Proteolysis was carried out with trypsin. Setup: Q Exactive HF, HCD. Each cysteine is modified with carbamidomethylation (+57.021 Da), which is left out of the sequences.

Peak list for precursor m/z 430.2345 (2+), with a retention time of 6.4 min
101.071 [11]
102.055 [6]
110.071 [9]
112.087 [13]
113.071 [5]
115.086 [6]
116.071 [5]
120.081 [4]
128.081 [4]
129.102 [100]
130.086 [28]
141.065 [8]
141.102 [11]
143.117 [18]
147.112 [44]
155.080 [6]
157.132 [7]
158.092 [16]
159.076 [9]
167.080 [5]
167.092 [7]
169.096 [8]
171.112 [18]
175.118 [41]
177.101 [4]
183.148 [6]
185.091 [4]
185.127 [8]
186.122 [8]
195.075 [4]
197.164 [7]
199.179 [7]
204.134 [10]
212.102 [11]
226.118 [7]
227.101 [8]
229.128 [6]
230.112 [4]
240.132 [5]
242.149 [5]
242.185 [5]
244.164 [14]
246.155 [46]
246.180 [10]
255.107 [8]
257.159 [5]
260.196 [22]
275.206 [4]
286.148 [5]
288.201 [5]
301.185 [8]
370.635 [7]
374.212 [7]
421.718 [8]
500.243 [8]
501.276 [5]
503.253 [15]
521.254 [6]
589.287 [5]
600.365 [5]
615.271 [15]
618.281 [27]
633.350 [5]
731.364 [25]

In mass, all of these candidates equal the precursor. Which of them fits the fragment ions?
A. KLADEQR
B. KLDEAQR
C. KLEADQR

Which one? B, KLDEAQR. A count of matched b and y ions gives 4 for A, 6 for B and 4 for C.

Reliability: secure, 98%
Peak assignments:
  175.118 y1
  374.212 y3
  503.253 y4
  618.281 y5
  731.364 y6
  242.185 b2
  158.092 y1-NH3
  286.148 y2-NH3
  421.718 parent-NH3++
  101.071 imm Q
  102.055 imm E
  112.087 imm R-NH3